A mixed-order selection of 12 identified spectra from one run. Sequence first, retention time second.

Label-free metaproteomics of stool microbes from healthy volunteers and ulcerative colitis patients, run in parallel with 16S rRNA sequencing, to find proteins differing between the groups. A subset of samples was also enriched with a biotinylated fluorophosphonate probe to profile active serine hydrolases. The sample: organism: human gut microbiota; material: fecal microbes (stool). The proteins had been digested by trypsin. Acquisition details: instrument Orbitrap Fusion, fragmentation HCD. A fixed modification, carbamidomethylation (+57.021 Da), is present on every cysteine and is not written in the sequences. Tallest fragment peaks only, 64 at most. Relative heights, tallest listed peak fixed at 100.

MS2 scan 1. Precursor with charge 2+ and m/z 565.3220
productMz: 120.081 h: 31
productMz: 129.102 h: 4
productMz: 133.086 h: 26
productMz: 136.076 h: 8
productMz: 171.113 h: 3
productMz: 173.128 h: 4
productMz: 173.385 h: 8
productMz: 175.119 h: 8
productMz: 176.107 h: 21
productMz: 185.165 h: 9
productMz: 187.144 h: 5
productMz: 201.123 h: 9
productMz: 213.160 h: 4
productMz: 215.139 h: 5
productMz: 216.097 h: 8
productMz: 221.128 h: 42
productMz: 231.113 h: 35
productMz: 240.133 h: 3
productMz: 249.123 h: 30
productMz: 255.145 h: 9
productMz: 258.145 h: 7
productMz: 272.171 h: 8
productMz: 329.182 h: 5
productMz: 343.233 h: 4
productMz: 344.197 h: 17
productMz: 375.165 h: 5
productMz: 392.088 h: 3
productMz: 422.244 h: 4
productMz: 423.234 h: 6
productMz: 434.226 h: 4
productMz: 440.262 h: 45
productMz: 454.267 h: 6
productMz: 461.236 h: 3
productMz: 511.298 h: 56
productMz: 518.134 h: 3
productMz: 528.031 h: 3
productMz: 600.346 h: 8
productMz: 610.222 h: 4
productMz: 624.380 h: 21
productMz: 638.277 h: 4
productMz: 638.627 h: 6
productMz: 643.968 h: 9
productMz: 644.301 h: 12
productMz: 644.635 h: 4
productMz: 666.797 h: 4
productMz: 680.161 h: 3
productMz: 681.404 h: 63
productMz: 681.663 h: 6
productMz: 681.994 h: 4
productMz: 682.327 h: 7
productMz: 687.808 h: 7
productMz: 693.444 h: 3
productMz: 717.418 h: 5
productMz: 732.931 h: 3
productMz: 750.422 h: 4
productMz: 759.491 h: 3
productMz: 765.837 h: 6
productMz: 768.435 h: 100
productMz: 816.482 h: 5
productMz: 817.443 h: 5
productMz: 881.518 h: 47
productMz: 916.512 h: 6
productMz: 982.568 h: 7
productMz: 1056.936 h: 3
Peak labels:
ion	m/z
imm F	120.08
int GI	171.11
int LS-CO	173.13
y1	175.12
int TL-CO	187.14
int LS	201.12
int TL	215.14
a2	221.13
b2-H2O	231.11
int APA	240.13
b2	249.12
y2-NH3	255.15
int LSG	258.15
y2	272.17
int SGIA	329.18
b3-H2O	344.20
y4-NH3	423.23
y4	440.26
y5	511.30
y6	624.38
y7	681.40
y8-H2O	750.42
y8	768.44
y9	881.52
y10	982.57
Call: FTLSGIAPAPR (confidence 0.99)
Retention time: 100.7 min

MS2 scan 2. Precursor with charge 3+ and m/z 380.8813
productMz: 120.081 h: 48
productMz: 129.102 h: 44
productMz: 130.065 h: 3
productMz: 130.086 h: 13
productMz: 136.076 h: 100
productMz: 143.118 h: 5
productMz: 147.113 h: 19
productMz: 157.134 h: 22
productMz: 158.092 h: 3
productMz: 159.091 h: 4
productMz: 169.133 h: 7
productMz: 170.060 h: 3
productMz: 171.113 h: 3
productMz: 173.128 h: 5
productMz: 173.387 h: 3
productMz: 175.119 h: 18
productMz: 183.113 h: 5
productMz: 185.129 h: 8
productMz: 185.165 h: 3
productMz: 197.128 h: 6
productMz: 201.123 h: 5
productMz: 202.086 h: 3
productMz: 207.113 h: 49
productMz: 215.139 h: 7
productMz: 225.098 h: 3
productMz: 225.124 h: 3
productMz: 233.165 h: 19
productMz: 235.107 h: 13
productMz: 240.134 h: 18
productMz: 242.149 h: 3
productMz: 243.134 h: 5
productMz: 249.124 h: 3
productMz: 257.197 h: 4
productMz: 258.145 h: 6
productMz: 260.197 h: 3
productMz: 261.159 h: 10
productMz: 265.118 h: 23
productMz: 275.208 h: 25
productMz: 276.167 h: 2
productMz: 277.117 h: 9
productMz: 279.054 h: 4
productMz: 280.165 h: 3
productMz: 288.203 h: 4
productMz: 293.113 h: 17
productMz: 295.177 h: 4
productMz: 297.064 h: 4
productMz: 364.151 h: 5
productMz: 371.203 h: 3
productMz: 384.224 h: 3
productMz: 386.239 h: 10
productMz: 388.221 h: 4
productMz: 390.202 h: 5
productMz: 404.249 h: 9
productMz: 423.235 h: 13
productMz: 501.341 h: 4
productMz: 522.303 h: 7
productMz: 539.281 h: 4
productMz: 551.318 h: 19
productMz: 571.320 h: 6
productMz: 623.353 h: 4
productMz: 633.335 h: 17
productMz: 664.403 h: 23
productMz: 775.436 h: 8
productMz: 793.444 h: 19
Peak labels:
ion	m/z
imm F	120.08
y1-H2O	129.10
y1-NH3	130.09
imm Y	136.08
y1	147.11
a2	157.13
b2	185.13
int AY-CO	207.11
int EL-CO	215.14
int EL-H2O	225.12
int LF-CO	233.17
int AY	235.11
int EK-H2O	240.13
int EL	243.13
int FE-CO	249.12
y2-H2O	257.20
int EK	258.15
int LF	261.16
int YE-CO	265.12
y2	275.21
y4 2+	276.17
int FE	277.12
int YE	293.11
int AYE	364.15
y3-H2O	386.24
y6-H2O 2+	388.22
int ELF	390.20
y3	404.25
y4	551.32
y5	664.40
y6-H2O	775.44
y6	793.44
Call: LAYELFEKK (confidence 0.99)
Retention time: 72.5 min

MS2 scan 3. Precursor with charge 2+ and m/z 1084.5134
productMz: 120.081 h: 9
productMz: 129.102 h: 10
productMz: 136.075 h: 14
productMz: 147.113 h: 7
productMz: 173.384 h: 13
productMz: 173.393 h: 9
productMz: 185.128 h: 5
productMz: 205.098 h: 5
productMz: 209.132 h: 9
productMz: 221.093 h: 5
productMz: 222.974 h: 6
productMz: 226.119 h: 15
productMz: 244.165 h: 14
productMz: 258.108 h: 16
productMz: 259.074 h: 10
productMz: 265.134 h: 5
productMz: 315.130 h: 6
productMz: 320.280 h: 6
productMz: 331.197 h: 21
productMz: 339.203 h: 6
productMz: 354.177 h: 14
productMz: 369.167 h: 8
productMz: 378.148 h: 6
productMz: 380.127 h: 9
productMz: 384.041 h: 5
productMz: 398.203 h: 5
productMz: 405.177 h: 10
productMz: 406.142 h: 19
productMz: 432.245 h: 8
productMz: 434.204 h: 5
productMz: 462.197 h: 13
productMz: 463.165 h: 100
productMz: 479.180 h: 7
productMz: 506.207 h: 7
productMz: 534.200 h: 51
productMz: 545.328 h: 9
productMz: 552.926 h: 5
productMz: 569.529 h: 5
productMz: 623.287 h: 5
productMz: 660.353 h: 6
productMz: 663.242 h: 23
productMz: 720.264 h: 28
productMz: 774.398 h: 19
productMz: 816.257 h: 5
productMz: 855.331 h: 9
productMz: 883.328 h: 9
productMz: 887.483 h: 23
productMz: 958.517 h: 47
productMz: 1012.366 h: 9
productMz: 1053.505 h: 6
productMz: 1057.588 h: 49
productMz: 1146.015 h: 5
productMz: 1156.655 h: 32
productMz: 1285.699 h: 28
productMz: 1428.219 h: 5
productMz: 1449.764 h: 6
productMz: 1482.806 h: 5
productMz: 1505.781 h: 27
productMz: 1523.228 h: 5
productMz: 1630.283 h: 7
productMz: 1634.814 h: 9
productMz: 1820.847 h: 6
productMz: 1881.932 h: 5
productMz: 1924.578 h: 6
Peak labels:
ion	m/z
imm F	120.08
y1-H2O	129.10
imm Y	136.08
y1	147.11
int AI	185.13
int FG	205.10
int GY	221.09
y2	244.17
int GAE	258.11
b2	259.07
int GAEG	315.13
y3	331.20
a3	378.15
int FGAE	405.18
b3	406.14
y4	432.25
b4	463.17
int EGYE	479.18
a5	506.21
b5	534.20
y5	545.33
y6	660.35
b6	663.24
b7	720.26
y7	774.40
a8	855.33
b8	883.33
y8	887.48
y9	958.52
b9	1012.37
y10	1057.59
y11	1156.66
y12	1285.70
y14	1505.78
y15	1634.81
Call: [-17.0265]-QM[+15.9949]FGAEGYEVVAINDLTSPK (confidence 0.99)
Retention time: 197.9 min

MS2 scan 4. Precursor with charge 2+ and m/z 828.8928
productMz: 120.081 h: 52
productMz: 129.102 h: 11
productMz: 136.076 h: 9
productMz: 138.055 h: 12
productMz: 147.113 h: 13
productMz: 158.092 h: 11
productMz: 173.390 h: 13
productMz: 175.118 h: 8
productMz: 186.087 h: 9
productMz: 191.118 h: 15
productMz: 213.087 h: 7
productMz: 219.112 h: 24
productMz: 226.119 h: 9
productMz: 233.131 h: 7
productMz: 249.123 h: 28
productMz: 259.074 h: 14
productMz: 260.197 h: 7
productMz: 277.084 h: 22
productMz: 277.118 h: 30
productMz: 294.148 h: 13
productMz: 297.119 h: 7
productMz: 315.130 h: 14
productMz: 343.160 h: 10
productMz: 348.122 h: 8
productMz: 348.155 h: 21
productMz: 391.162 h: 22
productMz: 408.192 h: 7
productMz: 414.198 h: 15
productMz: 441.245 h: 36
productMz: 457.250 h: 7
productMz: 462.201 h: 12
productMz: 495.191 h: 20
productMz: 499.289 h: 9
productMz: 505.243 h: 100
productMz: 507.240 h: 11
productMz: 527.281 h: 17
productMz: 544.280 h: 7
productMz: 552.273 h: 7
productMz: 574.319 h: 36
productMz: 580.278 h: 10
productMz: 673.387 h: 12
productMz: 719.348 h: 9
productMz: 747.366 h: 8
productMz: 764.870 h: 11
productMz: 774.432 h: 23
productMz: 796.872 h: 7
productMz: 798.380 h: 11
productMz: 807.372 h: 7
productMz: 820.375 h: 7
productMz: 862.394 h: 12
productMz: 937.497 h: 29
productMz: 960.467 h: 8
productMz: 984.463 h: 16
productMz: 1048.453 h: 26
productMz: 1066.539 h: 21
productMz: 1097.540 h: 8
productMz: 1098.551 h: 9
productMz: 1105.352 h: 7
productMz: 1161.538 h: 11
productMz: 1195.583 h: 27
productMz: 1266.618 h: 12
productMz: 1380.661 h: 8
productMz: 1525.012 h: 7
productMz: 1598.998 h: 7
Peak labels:
ion	m/z
imm F	120.08
y1-H2O	129.10
imm Y	136.08
y1	147.11
a2	249.12
y2	260.20
b2	277.12
int ENA-H2O	297.12
int ENA	315.13
b3	391.16
int VGQE	414.20
b4	462.20
y4-H2O	499.29
y5	574.32
y6	673.39
y7	774.43
p-NH3 2+	820.38
y8	937.50
y9	1066.54
y10	1195.58
y11	1266.62
y12	1380.66
Call: FENAEEYTVGQEIK (confidence 0.99)
Retention time: 94.9 min

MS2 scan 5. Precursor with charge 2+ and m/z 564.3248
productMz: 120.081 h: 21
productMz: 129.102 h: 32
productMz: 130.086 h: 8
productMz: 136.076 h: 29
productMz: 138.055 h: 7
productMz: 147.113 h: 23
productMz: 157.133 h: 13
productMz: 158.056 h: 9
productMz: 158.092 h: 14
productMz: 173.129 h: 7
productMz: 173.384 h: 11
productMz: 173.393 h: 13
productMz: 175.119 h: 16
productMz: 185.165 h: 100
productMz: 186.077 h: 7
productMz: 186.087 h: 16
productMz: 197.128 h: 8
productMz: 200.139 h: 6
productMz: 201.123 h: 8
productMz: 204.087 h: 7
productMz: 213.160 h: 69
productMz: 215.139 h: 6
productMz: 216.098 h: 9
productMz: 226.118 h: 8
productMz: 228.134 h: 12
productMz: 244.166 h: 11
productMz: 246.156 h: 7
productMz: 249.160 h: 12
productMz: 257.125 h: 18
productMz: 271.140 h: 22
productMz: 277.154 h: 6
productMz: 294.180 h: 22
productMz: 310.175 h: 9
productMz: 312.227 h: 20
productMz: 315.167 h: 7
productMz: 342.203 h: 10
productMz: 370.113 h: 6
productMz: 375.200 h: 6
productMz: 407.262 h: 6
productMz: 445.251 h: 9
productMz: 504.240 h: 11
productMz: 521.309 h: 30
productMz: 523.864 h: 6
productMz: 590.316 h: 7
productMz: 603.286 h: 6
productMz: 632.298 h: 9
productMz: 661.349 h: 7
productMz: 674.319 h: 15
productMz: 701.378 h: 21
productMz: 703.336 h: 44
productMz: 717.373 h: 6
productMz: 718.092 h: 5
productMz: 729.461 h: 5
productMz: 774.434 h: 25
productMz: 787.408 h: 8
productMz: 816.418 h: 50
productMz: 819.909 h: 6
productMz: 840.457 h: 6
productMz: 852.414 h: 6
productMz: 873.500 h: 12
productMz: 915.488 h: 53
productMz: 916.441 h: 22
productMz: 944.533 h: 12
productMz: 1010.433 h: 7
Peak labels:
ion	m/z
y1-NH3	158.09
y1	175.12
a2	185.17
b2	213.16
y2	246.16
b3	312.23
y3	375.20
y4	504.24
y5	632.30
y6	703.34
y7	816.42
y8	915.49
Call: VIVLAQEEAR (confidence 0.99)
Retention time: 52.6 min

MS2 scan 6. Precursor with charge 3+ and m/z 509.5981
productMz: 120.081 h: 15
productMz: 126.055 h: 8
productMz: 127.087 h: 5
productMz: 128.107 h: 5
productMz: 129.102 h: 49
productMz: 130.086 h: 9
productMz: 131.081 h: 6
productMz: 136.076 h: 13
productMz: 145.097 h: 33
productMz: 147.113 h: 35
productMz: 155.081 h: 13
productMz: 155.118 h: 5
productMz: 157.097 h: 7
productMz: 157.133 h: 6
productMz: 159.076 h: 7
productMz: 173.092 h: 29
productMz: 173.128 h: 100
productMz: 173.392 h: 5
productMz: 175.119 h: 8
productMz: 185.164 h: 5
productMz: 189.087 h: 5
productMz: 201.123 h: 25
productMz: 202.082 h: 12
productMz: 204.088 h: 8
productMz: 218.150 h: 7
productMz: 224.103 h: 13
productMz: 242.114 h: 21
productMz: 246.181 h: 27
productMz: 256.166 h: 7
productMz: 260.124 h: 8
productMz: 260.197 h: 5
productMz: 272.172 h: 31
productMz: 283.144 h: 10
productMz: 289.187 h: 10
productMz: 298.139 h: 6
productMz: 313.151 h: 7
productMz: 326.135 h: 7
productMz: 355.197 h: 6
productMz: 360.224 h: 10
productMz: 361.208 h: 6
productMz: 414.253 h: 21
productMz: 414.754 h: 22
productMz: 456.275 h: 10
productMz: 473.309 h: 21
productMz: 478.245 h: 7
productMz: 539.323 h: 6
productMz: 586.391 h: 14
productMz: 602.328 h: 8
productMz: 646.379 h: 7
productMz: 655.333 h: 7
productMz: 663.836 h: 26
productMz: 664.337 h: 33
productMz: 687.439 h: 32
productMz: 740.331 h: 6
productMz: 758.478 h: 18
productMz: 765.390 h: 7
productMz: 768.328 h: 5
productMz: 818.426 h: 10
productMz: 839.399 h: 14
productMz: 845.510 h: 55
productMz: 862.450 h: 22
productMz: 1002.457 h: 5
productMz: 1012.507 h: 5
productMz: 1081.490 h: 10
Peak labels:
ion	m/z
y1-H2O	129.10
y1-NH3	130.09
y1	147.11
a2	173.13
b2	201.12
y2	246.18
y3	361.21
y9 2+	478.25
y13 2+	663.84
y13 2+ iso1	664.34
y8	818.43
y10	1012.51
Call: TVSNLGHSGDVVDVK (confidence 0.99)
Retention time: 45.4 min

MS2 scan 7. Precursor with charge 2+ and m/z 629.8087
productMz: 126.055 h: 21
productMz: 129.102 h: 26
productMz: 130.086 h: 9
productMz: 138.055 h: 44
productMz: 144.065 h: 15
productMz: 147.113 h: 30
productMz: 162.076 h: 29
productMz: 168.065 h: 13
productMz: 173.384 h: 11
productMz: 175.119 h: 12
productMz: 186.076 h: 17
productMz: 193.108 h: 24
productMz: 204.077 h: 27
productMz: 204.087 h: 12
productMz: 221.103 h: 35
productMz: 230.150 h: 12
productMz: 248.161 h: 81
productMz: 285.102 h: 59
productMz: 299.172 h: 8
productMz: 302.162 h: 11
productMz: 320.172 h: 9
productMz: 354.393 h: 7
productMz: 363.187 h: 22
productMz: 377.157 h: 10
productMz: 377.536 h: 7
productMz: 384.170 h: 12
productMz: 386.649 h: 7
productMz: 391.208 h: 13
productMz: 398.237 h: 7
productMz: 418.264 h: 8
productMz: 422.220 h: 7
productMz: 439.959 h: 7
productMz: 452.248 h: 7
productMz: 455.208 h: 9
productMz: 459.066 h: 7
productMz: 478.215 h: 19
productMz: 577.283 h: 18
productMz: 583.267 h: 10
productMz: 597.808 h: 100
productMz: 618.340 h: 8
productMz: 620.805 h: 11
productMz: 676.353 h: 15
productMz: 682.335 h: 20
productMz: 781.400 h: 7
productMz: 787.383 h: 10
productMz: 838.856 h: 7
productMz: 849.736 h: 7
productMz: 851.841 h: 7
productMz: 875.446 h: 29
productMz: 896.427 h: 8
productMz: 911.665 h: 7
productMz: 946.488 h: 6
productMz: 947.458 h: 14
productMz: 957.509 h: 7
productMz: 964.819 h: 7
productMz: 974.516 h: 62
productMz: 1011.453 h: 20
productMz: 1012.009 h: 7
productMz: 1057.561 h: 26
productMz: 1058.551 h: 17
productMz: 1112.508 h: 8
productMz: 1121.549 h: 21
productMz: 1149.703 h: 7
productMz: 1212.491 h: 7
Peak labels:
ion	m/z
y1-H2O	129.10
y1-NH3	130.09
y1	147.11
b2-CH4SO	221.10
y2-H2O	230.15
y2	248.16
b2	285.10
int VAQ	299.17
b3-CH4SO	320.17
y3	363.19
b3	384.17
b7 2+	391.21
int VAQV	398.24
b4	455.21
y4	478.22
y5	577.28
b5	583.27
p-CH4SO 2+	597.81
b6-CH4SO	618.34
p-H2O 2+	620.81
y6	676.35
b6	682.34
b7	781.40
y7-NH3	787.38
y8	875.45
b8	896.43
b9-CH4SO	947.46
y9	974.52
b9	1011.45
b10	1112.51
y10	1121.55
Call: HM[+15.9949]VAQVVDDTK (confidence 0.99)
Retention time: 13.4 min

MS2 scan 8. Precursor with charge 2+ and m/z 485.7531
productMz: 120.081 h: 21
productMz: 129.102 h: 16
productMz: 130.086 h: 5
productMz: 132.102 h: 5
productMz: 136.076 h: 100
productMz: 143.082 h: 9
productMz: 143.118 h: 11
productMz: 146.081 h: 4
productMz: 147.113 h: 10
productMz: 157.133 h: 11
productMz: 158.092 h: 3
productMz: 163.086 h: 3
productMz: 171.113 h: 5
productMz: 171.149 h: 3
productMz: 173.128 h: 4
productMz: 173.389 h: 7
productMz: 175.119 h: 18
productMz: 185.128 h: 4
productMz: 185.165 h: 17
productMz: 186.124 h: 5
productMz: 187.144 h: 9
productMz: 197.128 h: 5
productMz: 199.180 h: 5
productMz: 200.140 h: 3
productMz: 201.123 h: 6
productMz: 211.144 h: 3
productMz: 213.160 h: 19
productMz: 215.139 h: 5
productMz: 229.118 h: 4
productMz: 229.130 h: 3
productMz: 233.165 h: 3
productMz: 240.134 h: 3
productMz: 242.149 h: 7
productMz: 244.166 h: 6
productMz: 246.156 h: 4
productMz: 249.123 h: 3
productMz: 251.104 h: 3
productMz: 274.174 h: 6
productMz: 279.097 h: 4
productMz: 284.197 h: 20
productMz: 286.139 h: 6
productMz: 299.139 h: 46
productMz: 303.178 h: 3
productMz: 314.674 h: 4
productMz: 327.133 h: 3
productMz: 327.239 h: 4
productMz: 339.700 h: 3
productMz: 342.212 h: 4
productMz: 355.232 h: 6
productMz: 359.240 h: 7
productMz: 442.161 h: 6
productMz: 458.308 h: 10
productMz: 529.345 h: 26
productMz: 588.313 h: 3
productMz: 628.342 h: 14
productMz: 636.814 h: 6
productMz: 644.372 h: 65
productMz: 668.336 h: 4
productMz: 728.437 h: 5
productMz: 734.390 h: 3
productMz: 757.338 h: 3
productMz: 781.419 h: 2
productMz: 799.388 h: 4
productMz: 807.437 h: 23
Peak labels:
ion	m/z
imm Y	136.08
int AV-CO	143.12
int LA-CO	157.13
y1-NH3	158.09
int AV	171.11
y1	175.12
int LA	185.13
int VL-CO	185.17
int VL	213.16
y2-NH3	229.13
y2	246.16
int YD-CO	251.10
int YD	279.10
int AVL	284.20
int DAV	286.14
a2	299.14
b2	327.13
y3-NH3	342.21
int AVLA	355.23
y3	359.24
b3	442.16
y4	458.31
y5	529.35
y6	644.37
y7	807.44
Call: YYDAVLAR (confidence 0.99)
Retention time: 59.2 min

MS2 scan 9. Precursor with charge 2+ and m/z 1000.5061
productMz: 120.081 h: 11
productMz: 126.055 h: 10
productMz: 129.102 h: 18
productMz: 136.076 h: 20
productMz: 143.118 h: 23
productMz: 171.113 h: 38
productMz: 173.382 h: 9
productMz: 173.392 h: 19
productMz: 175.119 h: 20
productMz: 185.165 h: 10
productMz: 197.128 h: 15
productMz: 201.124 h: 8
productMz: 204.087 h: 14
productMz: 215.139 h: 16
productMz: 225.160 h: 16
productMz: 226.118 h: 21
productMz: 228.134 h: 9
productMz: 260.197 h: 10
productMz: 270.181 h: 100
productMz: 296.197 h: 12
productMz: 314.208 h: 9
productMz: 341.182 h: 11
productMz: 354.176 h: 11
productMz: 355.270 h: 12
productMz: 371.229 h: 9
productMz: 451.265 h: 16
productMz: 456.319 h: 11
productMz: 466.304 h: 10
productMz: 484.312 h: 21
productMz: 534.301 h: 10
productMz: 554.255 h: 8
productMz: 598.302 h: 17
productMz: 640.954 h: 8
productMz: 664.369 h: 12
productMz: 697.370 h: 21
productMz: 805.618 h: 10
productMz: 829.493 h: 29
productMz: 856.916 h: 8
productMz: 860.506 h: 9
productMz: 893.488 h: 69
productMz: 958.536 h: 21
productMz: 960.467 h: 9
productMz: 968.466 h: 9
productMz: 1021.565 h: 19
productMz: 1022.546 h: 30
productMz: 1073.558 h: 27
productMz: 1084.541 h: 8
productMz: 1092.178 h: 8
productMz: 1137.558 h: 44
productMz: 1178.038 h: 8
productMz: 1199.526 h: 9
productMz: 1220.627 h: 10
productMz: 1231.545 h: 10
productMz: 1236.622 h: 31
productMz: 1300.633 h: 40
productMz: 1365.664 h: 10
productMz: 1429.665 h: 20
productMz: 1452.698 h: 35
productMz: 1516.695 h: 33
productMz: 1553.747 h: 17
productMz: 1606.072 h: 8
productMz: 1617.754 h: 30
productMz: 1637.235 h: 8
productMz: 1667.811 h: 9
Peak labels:
ion	m/z
imm Y	136.08
a2	143.12
b2	171.11
y1	175.12
int PV	197.13
int LT	215.14
b3	270.18
int PVV	296.20
int VLT	314.21
y3	451.27
a5	456.32
b5-H2O	466.30
b5	484.31
y4-CH4SO	534.30
y4	598.30
y5	697.37
y7-CH4SO	829.49
y14-H2O 2+	856.92
y7	893.49
y8-CH4SO	958.54
b9-H2O	960.47
y9-CH4SO	1073.56
y9	1137.56
y10-CH4SO	1236.62
y10	1300.63
y11-CH4SO	1365.66
y11	1429.67
y12-CH4SO	1452.70
y12	1516.70
y13-CH4SO	1553.75
y13	1617.75
Call: GIVLTSEYDEPVVM[+15.9949]YLR (confidence 0.99)
Retention time: 169.1 min

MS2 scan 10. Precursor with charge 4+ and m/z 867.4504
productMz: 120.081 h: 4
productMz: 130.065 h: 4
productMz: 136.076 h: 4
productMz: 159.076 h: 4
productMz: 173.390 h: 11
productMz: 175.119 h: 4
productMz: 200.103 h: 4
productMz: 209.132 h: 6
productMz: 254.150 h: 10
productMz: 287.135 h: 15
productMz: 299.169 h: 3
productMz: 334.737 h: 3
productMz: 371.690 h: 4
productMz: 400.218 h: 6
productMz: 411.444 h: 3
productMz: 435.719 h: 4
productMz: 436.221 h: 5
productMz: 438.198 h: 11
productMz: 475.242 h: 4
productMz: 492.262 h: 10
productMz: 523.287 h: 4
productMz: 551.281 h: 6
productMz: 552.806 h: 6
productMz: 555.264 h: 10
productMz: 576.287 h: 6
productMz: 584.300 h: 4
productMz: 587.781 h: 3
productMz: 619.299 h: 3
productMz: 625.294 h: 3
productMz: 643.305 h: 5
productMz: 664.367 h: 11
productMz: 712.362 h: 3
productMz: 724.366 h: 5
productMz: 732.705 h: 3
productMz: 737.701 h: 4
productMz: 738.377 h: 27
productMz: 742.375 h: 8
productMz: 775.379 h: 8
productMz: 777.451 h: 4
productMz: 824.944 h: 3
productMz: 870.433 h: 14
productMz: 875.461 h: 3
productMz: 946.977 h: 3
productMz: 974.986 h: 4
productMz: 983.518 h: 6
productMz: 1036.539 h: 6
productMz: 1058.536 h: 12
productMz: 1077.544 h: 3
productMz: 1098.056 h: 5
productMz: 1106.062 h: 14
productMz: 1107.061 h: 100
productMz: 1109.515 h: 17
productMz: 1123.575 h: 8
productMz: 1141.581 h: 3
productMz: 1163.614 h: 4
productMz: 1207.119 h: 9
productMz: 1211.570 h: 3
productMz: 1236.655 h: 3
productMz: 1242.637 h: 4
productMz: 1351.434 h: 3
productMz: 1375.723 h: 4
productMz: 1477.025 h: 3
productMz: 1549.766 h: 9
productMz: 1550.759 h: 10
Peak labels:
ion	m/z
imm Y	136.08
b2	159.08
y1	175.12
int AQ	200.10
b3	287.14
int QLG	299.17
b4	400.22
int PPAGD	438.20
y4	475.24
int PPAGDI	551.28
y9 2+	555.26
y5	576.29
b7-H2O	625.29
b7	643.31
b8-H2O	724.37
y20 3+	738.38
b8	742.38
y13 2+	775.38
b9	870.43
b10	983.52
b11-H2O	1036.54
y19 2+	1058.54
y20-H2O 2+	1098.06
y20 2+	1107.06
y9	1109.52
b12-H2O	1123.58
b12	1141.58
y21 2+	1163.61
y22 2+	1207.12
b13-H2O	1236.66
y23 2+	1242.64
y13	1549.77
y13 iso1	1550.76
Call: SAQLGDAVQLASLPPAGDILPNKTPCYITGWGR (confidence 0.99)
Retention time: 190.9 min

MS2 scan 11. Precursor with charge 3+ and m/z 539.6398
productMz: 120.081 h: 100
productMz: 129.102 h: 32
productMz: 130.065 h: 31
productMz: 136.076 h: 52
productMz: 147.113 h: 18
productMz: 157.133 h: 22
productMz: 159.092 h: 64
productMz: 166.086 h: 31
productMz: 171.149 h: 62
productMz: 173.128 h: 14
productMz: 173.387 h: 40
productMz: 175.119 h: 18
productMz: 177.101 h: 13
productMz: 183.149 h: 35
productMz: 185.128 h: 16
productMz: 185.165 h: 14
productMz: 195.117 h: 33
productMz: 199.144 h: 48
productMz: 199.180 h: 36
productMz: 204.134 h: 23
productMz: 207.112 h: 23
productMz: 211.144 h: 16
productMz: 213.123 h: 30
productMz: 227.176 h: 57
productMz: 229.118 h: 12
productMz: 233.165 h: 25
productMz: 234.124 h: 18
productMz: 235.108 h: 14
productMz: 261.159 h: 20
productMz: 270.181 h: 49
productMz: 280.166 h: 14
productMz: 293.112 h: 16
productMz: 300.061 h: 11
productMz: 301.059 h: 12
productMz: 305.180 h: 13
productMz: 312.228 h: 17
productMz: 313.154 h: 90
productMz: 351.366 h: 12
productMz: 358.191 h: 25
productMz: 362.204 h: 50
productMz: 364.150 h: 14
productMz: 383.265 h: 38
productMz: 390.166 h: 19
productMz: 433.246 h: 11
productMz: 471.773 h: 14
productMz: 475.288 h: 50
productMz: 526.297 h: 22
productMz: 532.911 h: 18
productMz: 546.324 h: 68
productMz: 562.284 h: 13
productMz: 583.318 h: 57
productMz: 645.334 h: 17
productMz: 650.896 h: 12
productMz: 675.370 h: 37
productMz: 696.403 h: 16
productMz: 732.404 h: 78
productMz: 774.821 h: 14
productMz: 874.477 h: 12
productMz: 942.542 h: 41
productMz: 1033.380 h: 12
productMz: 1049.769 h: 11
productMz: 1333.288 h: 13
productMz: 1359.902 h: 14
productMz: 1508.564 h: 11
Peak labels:
ion	m/z
y1-H2O	129.10
imm Y	136.08
y1	147.11
imm W	159.09
a2	171.15
b2	199.14
y2	204.13
y3	305.18
b3	312.23
y7-NH3 2+	358.19
y4	362.20
int AYE	364.15
b4	383.27
int YEP	390.17
y9 2+	471.77
y5	475.29
b5	546.32
b6	675.37
y7	732.40
y9	942.54
Call: VVIAYEPIWAIGTGK (confidence 0.99)
Retention time: 169.9 min

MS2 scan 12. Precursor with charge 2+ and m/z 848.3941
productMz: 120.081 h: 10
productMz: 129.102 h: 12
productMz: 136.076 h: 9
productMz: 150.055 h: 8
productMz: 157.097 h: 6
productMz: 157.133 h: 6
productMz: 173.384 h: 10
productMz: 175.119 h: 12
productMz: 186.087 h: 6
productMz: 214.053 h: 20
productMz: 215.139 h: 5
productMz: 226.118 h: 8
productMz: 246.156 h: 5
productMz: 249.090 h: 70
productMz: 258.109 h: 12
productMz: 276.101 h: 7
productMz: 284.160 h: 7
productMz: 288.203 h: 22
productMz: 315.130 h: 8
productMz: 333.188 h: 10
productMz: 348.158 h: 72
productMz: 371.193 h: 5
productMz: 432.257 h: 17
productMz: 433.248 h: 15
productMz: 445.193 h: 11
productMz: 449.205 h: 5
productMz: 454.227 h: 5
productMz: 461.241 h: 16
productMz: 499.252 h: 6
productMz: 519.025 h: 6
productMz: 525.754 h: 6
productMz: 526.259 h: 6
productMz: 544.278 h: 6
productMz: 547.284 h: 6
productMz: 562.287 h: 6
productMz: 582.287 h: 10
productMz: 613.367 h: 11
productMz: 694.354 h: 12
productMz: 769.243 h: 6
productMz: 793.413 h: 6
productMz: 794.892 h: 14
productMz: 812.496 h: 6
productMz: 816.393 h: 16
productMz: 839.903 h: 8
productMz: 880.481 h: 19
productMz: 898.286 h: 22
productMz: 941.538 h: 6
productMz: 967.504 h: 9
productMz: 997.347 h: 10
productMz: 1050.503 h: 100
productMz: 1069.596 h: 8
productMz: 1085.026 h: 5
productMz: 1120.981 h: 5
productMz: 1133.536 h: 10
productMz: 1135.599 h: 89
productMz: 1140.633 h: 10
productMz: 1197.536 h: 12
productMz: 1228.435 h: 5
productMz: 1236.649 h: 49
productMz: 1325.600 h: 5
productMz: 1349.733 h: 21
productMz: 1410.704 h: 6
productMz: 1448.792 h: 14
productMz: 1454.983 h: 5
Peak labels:
ion	m/z
imm F	120.08
a2	157.13
y1	175.12
y2	246.16
int AGE	258.11
int GEQ	315.13
y3	333.19
b4	371.19
y4	432.26
int FDVS	449.21
int VFDV	461.24
b5	499.25
y9 2+	525.75
y9 2+ iso1	526.26
y5	547.28
b6-CH4SO	582.29
y6	694.35
p-CH4SO 2+	816.39
y9	1050.50
y10-CH4SO	1133.54
y10	1197.54
y11	1325.60
Call: IAGEQM[+15.9949]PCVFDVSAR (confidence 0.99)
Retention time: 98.0 min